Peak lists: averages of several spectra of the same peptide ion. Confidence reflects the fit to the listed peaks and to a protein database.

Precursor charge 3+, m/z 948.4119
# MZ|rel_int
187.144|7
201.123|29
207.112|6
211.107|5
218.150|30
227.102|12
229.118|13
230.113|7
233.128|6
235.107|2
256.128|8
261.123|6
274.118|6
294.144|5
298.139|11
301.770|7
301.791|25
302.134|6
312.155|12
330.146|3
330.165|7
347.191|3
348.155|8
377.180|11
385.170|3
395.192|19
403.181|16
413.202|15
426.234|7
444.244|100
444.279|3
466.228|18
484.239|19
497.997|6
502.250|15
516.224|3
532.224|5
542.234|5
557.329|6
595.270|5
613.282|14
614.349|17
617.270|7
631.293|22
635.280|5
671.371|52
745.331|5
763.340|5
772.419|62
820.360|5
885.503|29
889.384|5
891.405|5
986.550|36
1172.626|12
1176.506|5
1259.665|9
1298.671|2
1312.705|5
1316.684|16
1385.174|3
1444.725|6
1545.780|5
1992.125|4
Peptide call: EVTTAEAY(+79.97)S(+79.97)WTQGSWTLTGGLPEAK
Estimated confidence: 85%
Could also be: EVTTAEAY(+79.97)SWT(+79.97)QGSWTLTGGLPEAK (5%); EVTTAEAYS(+79.97)WT(+79.97)QGSWTLTGGLPEAK (5%)
The doubt is over which residue is modified.
PTMs: phosphorylation on Y8 and phosphorylation on S9; From protein: Carbamoyl phosphate synthase small chain (carA, P0A6F1); Position in protein: 161-185; Order not fixed by the main ion series: E1-V2, T4-A5, A7-W10, T11-Q12, A24-K25
Ions assigned for the first candidate:
m/z 201.123: a2
m/z 211.107: b2-H2O
m/z 218.150: y2
m/z 227.102: internal PE
m/z 229.118: b2
m/z 230.113: internal TQ
m/z 274.118: internal SW
m/z 298.139: internal PEA
m/z 302.134: internal TAE
m/z 312.155: b3-H2O
m/z 330.165: b3
m/z 347.191: y3
m/z 403.181: internal TTAE
m/z 413.202: b4-H2O
m/z 426.234: y4-H2O
m/z 444.244: y4
m/z 484.239: b5-H2O
m/z 502.250: b5
m/z 557.329: y5
m/z 613.282: b6-H2O
m/z 614.349: y6
m/z 631.293: b6
m/z 671.371: y7
m/z 772.419: y8
m/z 885.503: y9
m/z 986.550: y10
m/z 1172.626: y11
m/z 1259.665: y12
m/z 1298.671: y13-H2O
m/z 1316.684: y13
m/z 1545.780: y15

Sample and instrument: Organism(s): Escherichia coli. Fragmentation technique: HCD.